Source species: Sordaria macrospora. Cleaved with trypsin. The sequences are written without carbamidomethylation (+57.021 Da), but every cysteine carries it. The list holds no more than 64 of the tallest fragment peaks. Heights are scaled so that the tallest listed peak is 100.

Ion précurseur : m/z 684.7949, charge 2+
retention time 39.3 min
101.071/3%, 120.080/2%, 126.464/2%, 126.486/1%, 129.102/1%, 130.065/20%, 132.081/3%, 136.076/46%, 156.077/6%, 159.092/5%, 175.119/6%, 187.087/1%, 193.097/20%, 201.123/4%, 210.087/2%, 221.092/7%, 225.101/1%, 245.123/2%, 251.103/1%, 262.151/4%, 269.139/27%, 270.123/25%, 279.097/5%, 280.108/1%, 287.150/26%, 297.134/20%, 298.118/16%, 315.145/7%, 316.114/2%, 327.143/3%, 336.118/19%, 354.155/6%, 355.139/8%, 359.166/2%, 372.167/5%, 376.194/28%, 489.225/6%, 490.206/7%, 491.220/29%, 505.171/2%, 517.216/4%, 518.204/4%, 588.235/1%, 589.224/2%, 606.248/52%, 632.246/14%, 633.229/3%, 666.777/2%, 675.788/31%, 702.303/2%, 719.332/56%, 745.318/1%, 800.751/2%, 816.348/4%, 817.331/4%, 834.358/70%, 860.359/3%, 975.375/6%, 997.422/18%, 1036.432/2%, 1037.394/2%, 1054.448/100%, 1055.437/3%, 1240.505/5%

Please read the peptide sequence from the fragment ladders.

Precursor m/z 684.7949, charge 2+, neutral mass 1367.575 Da.

y series, C-terminal residue first, counted from water plus a proton (19.018):
y1 175.119: +156.101 = R
y2 262.151: +87.032 = S
y3 376.194: +114.043 = N
y4 491.220: +115.026 = D
y5 606.248: +115.028 = D
y6 719.332: +113.084 = L/I
y7 834.358: +115.026 = D
y8 997.422: +163.064 = Y
y9 1054.448: +57.026 = G
Going from the last y ion to the whole peptide (MH+): 314.13 = a gap that may be Q + W (this step gives no order)

Take a proton (1.007) as the start and read the b series from the N-terminus:
b2 315.145: +314.138 = a gap that may be Q + W (this step gives no order)
b3 372.167: +57.022 = G

These steps get as far as [314.138]GYDLDDNSR, leaving the gaps open. Each L may be isoleucine.

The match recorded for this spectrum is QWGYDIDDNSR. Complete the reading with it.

- QW: calculated 314.138, observed 314.138
Calculated mass 1367.574 Da; observed 1367.575 Da.

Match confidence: 99%
Peak assignments: 101.071: a1; 136.076: Y immonium; 159.092: W immonium; 175.119: y1; 193.097: internal GY-28; 221.092: internal GY; 245.123: y2-17; 251.103: internal YD-28; 262.151: y2; 279.097: internal YD; 287.150: a2; 297.134: b2-18; 298.118: b2-17; 315.145: b2; 336.118: internal GYD; 354.155: b3-18; 355.139: b3-17; 359.166: y3-17; 372.167: b3; 376.194: y3; 490.206: y8-18^2+; 491.220: y4; 517.216: b4-18; 518.204: b4-17; 588.235: y5-18; 589.224: y5-17; 606.248: y5; 632.246: b5-18; 633.229: b5-17; 675.788: parent-18^2+; 702.303: y6-17; 719.332: y6; 816.348: y7-18; 817.331: y7-17; 834.358: y7; 860.359: b7-18; 975.375: b8-18; 997.422: y8; 1036.432: y9-18; 1054.448: y9